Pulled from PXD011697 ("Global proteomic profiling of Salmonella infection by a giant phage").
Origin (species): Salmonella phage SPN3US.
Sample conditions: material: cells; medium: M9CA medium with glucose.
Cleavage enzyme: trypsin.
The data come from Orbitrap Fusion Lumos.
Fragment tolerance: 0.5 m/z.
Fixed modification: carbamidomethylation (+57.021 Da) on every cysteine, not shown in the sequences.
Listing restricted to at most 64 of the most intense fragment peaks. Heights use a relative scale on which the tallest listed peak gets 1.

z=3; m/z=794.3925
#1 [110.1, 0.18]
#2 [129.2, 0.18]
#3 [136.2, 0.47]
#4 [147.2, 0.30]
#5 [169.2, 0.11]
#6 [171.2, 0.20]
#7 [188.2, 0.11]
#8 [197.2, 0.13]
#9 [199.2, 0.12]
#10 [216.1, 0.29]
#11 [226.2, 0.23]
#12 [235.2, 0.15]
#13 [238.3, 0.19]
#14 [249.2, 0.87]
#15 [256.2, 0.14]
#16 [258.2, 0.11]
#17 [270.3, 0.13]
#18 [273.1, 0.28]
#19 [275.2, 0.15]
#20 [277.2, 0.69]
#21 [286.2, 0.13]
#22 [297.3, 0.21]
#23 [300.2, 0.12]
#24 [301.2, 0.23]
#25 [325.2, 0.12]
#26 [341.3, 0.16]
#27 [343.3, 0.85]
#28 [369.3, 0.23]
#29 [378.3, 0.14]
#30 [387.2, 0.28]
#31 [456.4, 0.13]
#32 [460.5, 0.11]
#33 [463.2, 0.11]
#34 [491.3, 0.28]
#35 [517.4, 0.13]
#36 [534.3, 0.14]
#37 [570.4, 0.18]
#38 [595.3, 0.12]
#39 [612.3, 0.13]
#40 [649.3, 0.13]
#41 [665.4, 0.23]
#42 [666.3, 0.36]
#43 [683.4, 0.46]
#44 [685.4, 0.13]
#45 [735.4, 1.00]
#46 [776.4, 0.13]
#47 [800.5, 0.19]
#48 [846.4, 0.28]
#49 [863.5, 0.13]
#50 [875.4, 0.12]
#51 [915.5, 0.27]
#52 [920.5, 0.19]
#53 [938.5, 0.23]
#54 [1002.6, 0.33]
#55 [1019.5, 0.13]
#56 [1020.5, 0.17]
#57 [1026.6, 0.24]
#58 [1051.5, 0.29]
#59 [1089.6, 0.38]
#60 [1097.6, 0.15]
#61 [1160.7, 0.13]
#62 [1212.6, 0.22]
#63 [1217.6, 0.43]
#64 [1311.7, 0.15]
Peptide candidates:
  NTGNPQAPGTLIGASSDDDNLPVK | high
Mods: none
Chemical formula: C99H161N29O39
Theoretical neutral mass: 2380.1506 Da
Backbone bonds with an ion: 18 of 23
Residues the ladder does not order: N1-T2, P5-Q6, P8-T10, P22-V23
Identified fragments: y_1 +K at 147.2; y_3 +PV at 343.3; y_4 +L at 456.4; y_5 +N at 570.4; y_6 +D at 685.4; y_7 +D at 800.5; y_8 +D at 915.5; y_9 +S at 1002.6; y_10 +S at 1089.6; y_11 +A at 1160.7; y_12 +G at 1217.6; b_2 +NT at 216.1; b_3 +G at 273.1; b_4 +N at 387.2; b_6 +PQ at 612.3; b_7 +A at 683.4; b_10 +PGT at 938.5; b_11 +L at 1051.5; y_1-H2O at 129.2; y_3-H2O at 325.2; b_3-NH3 at 256.2; b_4-H2O at 369.3; b_6-NH3 at 595.3; b_7-H2O at 665.4; b_10-H2O at 920.5; a_2 at 188.2